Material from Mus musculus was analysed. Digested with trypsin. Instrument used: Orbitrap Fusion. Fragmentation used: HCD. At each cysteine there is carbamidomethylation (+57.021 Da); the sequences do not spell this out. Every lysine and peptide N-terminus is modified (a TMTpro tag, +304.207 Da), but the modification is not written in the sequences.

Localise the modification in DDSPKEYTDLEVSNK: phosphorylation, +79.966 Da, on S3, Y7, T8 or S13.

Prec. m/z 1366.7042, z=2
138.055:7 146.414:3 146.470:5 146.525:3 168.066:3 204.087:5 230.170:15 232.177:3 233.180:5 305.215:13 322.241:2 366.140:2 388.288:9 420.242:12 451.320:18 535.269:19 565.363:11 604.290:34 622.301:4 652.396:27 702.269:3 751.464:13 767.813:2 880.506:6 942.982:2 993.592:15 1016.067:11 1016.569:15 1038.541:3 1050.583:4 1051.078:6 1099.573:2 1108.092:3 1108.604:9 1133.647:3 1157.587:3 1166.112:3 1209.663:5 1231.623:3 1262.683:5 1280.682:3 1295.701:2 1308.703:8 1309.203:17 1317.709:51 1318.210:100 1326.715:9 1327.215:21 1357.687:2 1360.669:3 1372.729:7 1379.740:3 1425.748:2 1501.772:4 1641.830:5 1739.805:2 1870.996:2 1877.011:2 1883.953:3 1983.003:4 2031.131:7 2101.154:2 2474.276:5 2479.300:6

Take y12²⁺ at 1016.067, y9 at 1372.729 and y12 at 2031.131: this evidence fits S3 and not Y7. Evidence: y12²⁺ at 1016.067, y9 at 1372.729 and y12 at 2031.131. Fits S3. Does not fit T8. S3 fits y3 at 652.396, y4 at 751.464 and y6 at 993.592; the alternative, S13, fails to. Site: S3. Peptide: DDS(+79.97)PKEYTDLEVSNK.

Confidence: 99%
Assignments: 1318.21 (prec-H3PO4²⁺+i) | 1317.71 (prec-H3PO4²⁺) | 604.29 (b3-H3PO4) | 652.40 (y3) | 535.27 (b2) | 451.32 (y1) | 1016.57 (y12²⁺+i) | 993.59 (y6) | 751.46 (y4) | 305.22 (tag ion) | 420.24 (b1) | 565.36 (y2) | 1016.07 (y12²⁺) | 1372.73 (y9) | 2031.13 (y12) | 1051.08 (y13-H3PO4²⁺+i) | 880.51 (y5) | 1641.83 (b9-H3PO4) | 1262.68 (b6-H3PO4) | 1209.66 (y8) | 1501.77 (y10) | 1050.58 (y13-H3PO4²⁺) | 1038.54 (internal-PKEYTD) | 1883.95 (b11-H3PO4) | 1133.65 (b5-H3PO4) | 1360.67 (b6) | 1108.09 (y14-H3PO4²⁺) | 702.27 (b3) | 1231.62 (b5) | 1357.69 (prec-H2O²⁺) | 1099.57 (y13²⁺) | 1739.81 (b9) | 1425.75 (b7-H3PO4)